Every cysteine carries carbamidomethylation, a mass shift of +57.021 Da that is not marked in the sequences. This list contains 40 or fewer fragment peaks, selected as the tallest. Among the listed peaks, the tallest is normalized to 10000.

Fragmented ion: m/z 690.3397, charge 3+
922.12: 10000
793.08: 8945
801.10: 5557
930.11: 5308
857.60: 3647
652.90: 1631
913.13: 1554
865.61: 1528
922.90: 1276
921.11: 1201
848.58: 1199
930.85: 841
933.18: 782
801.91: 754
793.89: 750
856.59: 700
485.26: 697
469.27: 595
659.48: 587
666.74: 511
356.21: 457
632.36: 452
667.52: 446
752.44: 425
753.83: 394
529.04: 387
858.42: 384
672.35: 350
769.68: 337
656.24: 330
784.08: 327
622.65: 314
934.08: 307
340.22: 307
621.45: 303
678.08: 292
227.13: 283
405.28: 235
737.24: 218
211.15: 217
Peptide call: [Acetyl]-ALEEPAVDMLHTVTDMVR
Match probability: 0.35
Measured neutral mass: 2067.997 Da
Matched peaks: 227.13 [b2] | 356.21 [b3] | 405.28 [y3] | 485.26 [b4] | 621.45 [y5] | 652.90 [y17+++] | 659.48 [y11++] | 752.44 [b7] | 793.08 [y14++] | 848.58 [y15-H2O++] | 857.60 [y15++] | 913.13 [y16-H2O++] | 922.12 [y16++]

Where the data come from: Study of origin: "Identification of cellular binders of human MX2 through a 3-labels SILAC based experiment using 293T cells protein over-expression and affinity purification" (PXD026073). Organism: Homo sapiens. Recorded for this sample: strain: 293T; material: cell lysate; extract: streptavidin affinity purification. Digestion enzyme: trypsin. Instrument of acquisition: LTQ Orbitrap Velos. MS2 resolution: low (0.5 m/z tolerance).